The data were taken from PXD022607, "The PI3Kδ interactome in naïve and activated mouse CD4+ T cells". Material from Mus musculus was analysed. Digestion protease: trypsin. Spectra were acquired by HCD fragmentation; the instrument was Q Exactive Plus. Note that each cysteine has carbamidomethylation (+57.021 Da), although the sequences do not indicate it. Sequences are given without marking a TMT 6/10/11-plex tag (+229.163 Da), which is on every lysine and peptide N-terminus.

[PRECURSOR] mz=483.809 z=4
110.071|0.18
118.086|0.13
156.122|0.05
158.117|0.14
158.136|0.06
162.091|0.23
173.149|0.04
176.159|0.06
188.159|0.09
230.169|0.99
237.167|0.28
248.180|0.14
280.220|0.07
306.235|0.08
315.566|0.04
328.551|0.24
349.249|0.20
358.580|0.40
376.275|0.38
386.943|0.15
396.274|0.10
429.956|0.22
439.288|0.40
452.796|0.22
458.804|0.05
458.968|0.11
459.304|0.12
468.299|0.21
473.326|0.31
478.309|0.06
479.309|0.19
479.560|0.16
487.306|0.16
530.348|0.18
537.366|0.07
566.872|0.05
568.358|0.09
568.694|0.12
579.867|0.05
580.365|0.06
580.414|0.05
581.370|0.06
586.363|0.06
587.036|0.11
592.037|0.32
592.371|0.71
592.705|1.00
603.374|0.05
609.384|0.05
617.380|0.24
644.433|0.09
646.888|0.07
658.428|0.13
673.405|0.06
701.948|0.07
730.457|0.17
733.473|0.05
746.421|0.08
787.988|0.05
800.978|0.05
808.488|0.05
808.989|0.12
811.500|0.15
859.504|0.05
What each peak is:
y1 +K 376.275
y2 +P 473.326
y2 2+ 237.167
y3 +G 530.348
y4 +S 617.380
y5 +E 746.421
y6 +L 859.504
y8 2+ +KE 673.405
b2 3+ +KK 315.566
b3 2+ +E 537.366
b3 3+ 358.580
b4 3+ +L 396.274
b5 2+ +E 658.428
b5 3+ 439.288
b6 2+ +S 701.948
b6 3+ 468.299
b7 2+ +G 730.457
b7 3+ 487.306
parent-H2O 4+ 479.309
parent-NH3 4+ 479.560
whole tag 230.169
Call: KKELESGPK (confident, 99%)
Elemental formula: C76[13C]16H158N16[15N]4O23
Calculated mass: 1931.2227 Da
Matched intensity: 43%
Bond coverage: 8 of 8
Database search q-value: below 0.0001
Residues whose order the peaks leave open: none